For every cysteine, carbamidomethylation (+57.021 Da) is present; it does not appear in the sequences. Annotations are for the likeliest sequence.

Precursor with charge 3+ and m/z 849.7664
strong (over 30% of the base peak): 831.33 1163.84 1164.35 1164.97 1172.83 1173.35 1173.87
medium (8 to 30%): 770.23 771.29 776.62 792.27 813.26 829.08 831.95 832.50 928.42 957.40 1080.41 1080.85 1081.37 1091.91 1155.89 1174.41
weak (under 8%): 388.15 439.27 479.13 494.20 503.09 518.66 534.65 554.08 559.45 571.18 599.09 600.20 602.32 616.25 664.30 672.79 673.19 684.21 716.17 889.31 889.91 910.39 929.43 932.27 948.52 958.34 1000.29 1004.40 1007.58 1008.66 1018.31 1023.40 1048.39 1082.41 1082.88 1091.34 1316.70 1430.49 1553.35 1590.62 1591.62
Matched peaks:
388.15 → y4
957.40 → y9
1316.70 → y12 +LFV
716.17 → y13++ +N
1004.40 → b8
559.45 → b9++ +I
616.25 → b10++ +N
672.79 → b11++ +L
1023.40 → b17++
1080.41 → b18++ +D
1172.83 → b20++ +PS
1163.84 → b20-H2O++
958.34 → y9 13C
Proposed peptide: RQLESEFNINLFVPNKDDPSGK
Probability correct: 90%
Other contenders: none in contention
Formula: C112H175N31O37
Error: +0.3 ppm
Share of listed intensity explained: 24%
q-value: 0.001
Protein match: Protein SCP160 (SCP160, P06105)
Taxon: Saccharomyces cerevisiae
Measured neutral mass: 2546.277 Da

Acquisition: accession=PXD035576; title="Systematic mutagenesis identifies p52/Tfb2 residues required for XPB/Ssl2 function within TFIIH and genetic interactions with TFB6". The sample was prepared from Saccharomyces cerevisiae. Experimental condition: material: Rad3-protein A immunoprecipitate (TFIIH) from whole-cell extract; medium: CSM minus leucine; extract: IgG pull-down, TEV elution, trypsin digest. Digest: trypsin. Acquired on Orbitrap Eclipse. The fragment scans are low resolution (about ±0.5 m/z).